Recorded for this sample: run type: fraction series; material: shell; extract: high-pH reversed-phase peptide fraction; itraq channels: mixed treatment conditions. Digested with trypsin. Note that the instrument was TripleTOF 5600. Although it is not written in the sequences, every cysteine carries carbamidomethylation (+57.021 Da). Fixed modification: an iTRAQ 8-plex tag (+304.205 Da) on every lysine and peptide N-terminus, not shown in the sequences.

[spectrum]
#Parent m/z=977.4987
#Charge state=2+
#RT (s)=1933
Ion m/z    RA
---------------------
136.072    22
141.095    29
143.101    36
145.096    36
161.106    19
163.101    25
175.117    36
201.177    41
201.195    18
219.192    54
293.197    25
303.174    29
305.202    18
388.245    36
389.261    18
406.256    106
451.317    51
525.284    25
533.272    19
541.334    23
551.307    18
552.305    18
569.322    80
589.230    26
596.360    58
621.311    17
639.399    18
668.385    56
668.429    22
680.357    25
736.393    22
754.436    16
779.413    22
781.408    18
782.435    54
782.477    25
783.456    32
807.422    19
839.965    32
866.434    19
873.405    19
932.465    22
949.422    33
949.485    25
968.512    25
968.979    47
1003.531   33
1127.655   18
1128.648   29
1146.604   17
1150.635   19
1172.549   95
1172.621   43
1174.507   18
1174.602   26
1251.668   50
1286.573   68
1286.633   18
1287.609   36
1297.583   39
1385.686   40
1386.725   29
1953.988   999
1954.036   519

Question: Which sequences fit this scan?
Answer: TYVNPYMTFTEAGR
Probability correct: 0.99

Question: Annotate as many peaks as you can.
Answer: 136.07 Y immonium; 175.12 y1; 303.17 y3; 406.26 b1; 533.27 y5; 541.33 a2; 551.31 b2-H2O; 569.32 b2; 668.39 b3; 754.44 a4; 782.44 b4; 968.98 p-NH3++; 1172.55 y10; 1286.57 y11